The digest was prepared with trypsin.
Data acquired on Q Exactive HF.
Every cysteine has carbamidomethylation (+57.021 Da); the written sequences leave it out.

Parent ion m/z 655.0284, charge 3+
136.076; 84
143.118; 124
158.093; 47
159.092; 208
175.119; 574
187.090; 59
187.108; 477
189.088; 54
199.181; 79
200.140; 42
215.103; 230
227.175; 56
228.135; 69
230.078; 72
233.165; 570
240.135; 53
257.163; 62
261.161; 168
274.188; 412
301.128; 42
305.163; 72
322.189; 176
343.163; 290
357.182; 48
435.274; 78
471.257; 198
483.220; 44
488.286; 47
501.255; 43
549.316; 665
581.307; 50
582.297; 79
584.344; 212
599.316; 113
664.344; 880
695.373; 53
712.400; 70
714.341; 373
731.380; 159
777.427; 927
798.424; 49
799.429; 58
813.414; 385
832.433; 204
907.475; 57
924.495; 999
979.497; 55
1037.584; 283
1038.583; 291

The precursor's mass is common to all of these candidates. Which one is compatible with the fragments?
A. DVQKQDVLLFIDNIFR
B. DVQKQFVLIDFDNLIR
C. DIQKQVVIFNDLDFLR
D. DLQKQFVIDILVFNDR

It's A: DVQKQDVLLFIDNIFR.

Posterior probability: 99%
Fragment matches: 175.119 is y1, 322.189 is y2, 435.274 is y3, 549.316 is y4, 664.344 is y5, 777.427 is y6, 924.495 is y7, 1037.584 is y8, 215.103 is b2, 343.163 is b3, 471.257 is b4, 599.316 is b5, 714.341 is b6, 813.414 is b7, 158.093 is y1-NH3, 305.163 is y2-NH3, 907.475 is y7-NH3, 581.307 is b5-H2O, 187.108 is a2, 199.181 is internal-LL-CO, 200.140 is internal-VQ-CO, 227.175 is internal-LL, 228.135 is internal-VQ, 230.078 is internal-DN, 233.165 is internal-LF-CO, 257.163 is internal-QK, 261.161 is internal-LF, 1038.583 is y8+i
Likely also present: SEWNELNLFTGWVDVR (3+, m/z 655.65): 274.188 is y2, 488.286 is y4, 731.380 is y6, 832.433 is y7, 979.497 is y8